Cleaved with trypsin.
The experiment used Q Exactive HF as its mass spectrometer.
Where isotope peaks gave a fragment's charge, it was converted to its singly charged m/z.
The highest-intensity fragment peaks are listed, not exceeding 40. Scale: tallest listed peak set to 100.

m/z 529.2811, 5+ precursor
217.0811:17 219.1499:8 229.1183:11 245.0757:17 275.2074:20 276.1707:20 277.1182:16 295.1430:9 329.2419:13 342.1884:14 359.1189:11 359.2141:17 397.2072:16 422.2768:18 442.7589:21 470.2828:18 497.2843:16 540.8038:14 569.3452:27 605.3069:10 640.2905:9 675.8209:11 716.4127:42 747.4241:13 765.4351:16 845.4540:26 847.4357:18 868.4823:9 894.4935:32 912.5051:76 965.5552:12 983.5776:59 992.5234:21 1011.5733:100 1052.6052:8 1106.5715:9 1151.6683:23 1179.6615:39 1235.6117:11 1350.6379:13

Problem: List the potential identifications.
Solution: RGQKPPTFVPALDENFEFFFKK (prob. 99%)

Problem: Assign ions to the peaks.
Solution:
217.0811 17 int DE-CO
219.1499 8 none
229.1183 11 int LD
245.0757 17 int DE
275.2074 20 y2
276.1707 20 int FK
277.1182 16 int FE
295.1430 9 int FF
329.2419 13 none
342.1884 14 b3
359.1189 11 int DEN
359.2141 17 none
397.2072 16 int PALD
422.2768 18 y3
442.7589 21 none
470.2828 18 b4
497.2843 16 b9-H2O^2
540.8038 14 none
569.3452 27 y4
605.3069 10 none
640.2905 9 int PALDEN
675.8209 11 y10^2
716.4127 42 y5
747.4241 13 b7-H2O
765.4351 16 b7
845.4540 26 y6
847.4357 18 none
868.4823 9 none
894.4935 32 b8-H2O
912.5051 76 b8
965.5552 12 none
983.5776 59 a9
992.5234 21 y7
1011.5733 100 b9
1052.6052 8 none
1106.5715 9 y8
1151.6683 23 a11
1179.6615 39 b11
1235.6117 11 y9
1350.6379 13 y10